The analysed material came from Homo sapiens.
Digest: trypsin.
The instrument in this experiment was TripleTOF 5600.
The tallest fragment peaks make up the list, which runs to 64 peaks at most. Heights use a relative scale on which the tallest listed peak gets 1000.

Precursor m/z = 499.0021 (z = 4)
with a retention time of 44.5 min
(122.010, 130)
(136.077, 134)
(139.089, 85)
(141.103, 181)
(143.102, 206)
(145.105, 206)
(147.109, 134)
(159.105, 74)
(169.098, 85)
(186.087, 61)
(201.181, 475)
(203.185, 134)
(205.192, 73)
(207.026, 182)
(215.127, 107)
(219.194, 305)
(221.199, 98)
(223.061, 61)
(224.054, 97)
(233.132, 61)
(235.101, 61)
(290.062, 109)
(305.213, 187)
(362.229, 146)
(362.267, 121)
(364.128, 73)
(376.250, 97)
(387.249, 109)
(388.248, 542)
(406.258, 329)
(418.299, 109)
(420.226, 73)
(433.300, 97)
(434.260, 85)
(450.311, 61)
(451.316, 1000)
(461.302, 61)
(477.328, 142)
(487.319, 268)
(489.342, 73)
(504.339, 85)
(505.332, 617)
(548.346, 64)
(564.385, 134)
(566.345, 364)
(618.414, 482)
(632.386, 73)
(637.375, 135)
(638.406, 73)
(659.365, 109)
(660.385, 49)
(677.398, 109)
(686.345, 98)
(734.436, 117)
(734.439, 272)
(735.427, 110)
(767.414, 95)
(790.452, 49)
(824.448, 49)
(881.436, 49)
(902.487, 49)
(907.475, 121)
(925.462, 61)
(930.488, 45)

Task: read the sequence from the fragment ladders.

Neutral precursor mass: 1991.979 Da, from m/z 499.0021 at charge 4+.

y series, read from the C-terminus, beginning at water plus a proton (19.018):
y1 451.316: +432.298 = K(+304.21)
y2 566.345: +115.029 = D
y3 637.375: +71.030 = A
y4 734.436: +97.061 = P
Last y -> MH+ (whole peptide): 1258.55 = a gap of unknown composition

The b series goes from the N-terminus, and its starting value is a proton (1.007):
b1 406.258: +405.251 = T with the terminal +304.21
b2 505.332: +99.074 = V
b3 618.414: +113.082 = L/I
b4 767.414: +149.000 = C(+45.99)
b5 824.448: +57.034 = G

From b 824.448, y 734.436 and the neutral mass: 435.11 = a gap of unknown composition

Reading, N- to C-terminus: [iTRAQ8plex]-TVLC[Methylthio]G<435.11>PADK[iTRAQ8plex] (unresolved stretches are given as masses). L stands for leucine or isoleucine, which have the same mass.

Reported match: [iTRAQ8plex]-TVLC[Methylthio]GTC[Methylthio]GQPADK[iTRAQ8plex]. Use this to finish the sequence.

TC[Methylthio]GQ weighs 435.125, for the gap of 435.11.
Calculated mass 1991.976 Da; observed 1991.979 Da.

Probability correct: 99%
Matched peaks:
451.316  y1
566.345  y2
637.375  y3
734.436  y4
406.258  b1
505.332  b2
618.414  b3
767.414  b4
824.448  b5
925.462  b6
902.487  y6-NH3
487.319  b2-H2O
907.475  b6-H2O
477.328  a2
305.213  tag ion